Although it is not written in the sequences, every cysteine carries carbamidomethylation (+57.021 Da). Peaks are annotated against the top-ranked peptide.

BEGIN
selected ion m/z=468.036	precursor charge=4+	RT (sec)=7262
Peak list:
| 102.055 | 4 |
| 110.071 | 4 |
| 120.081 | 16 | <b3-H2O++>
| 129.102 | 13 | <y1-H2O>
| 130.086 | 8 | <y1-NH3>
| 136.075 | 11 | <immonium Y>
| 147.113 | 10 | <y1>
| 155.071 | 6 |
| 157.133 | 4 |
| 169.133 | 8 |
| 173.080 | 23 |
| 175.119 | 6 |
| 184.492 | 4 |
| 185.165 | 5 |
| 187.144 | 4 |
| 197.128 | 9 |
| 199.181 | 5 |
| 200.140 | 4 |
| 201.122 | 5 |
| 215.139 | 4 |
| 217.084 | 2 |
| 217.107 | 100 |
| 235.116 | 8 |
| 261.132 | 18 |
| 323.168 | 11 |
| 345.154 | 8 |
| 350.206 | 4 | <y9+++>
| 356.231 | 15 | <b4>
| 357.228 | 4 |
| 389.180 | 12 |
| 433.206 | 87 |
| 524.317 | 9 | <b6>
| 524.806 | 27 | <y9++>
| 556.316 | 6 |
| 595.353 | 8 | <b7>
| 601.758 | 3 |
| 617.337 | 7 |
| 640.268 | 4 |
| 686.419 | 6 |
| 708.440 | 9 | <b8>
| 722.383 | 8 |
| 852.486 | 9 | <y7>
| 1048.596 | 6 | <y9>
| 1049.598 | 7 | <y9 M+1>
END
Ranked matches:
1. KGAVPAALIPVSIKDYVK (good)
Mods: none
Elemental formula: C88H149N21O23
Share of listed intensity explained: 29%
Backbone bonds with an ion: 7 of 17
Observed mass: 1868.115 Da
Order not fixed by the main ion series: K1-V4, P5-A6, P10-V11, S12-V17

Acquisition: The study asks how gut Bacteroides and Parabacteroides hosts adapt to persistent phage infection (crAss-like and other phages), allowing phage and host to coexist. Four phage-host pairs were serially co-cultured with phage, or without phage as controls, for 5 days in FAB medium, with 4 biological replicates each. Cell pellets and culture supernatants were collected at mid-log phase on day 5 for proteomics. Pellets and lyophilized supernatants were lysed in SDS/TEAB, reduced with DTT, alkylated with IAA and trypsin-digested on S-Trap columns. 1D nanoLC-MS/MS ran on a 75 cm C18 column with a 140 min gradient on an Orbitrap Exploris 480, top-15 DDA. The protein sample was treated with trypsin for digestion. Instrument: Orbitrap Exploris 480, HCD.